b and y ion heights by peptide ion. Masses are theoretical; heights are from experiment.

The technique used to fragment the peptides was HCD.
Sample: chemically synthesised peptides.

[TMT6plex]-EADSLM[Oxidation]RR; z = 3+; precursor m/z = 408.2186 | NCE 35
166.114 7 = y2^2
175.119 34 = y1
331.220 9 = y2
339.689 14 = y5^2
359.213 20 = b1
430.250 22 = b2
432.721 1 = y7^2
545.277 100 = b3
632.309 37 = b4
745.393 6 = b5

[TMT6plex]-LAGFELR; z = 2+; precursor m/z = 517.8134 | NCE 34
175.119 40 = y1
288.203 97 = y2
343.254 18 = b1
414.291 9 = b2
471.313 14 = b3
618.381 29 = b4
621.336 7 = y5
692.373 23 = y6
747.424 100 = b5
860.508 14 = b6

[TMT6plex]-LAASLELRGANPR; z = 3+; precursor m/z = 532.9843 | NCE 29
175.119 4 = y1
272.172 4 = y2
343.254 5 = b1
386.215 2 = y3
392.233 100 = y7^2
485.328 3 = b3
514.273 11 = y5
542.340 6 = b8^2
556.812 1 = y10^2
572.361 6 = b4
606.369 2 = b10^2
627.849 7 = y12^2
663.391 15 = b11^2
685.445 4 = b5
711.917 3 = b12^2
814.487 20 = b6

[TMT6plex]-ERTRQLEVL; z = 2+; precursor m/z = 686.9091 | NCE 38
132.102 6 = y1
231.170 10 = y2
359.213 12 = b1
386.735 10 = b4^2
450.764 8 = b5^2
473.297 8 = y4
507.306 12 = b6^2
507.806 28 = y8^2
515.314 6 = b2
571.828 100 = b7^2
621.362 30 = b8^2
757.457 6 = y6
772.463 4 = b4
858.504 12 = y7
1014.605 4 = y8

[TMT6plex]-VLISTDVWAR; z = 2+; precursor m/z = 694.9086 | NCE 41
175.119 74 = y1
246.156 12 = y2
329.239 76 = b1
432.235 13 = y3
442.323 65 = b2
531.304 100 = y4
555.407 34 = b3
642.439 13 = b4
646.331 6 = y5
743.486 4 = b5
747.378 4 = y6
834.410 15 = y7
858.513 81 = b6
947.495 14 = y8
957.582 14 = b7
1060.579 22 = y9
1143.661 2 = b8